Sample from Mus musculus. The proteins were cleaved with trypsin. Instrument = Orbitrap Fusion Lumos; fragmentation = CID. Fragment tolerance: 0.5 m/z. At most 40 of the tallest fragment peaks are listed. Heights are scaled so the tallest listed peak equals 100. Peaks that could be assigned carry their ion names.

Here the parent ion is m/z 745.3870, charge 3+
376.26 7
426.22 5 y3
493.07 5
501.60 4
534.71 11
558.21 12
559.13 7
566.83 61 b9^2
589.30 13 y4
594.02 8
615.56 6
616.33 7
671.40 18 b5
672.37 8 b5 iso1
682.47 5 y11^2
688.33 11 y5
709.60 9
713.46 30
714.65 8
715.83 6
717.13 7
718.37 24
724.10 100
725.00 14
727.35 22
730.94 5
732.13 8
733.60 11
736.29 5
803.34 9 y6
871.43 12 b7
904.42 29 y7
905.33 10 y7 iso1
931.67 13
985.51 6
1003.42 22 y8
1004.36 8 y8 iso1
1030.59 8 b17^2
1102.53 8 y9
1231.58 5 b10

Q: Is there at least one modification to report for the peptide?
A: Yes, the peptide is modified: a TMT 6/10/11-plex tag on the N-terminus and oxidation on M9.

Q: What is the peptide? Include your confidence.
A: [TMT6plex]-LSGIAAENM[Oxidation]VVTDVYNHR, probability 0.99

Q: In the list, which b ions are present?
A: b5, b7, b9, b10 and b17.

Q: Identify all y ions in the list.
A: y3, y4, y5, y6, y7, y8, y9 and y11.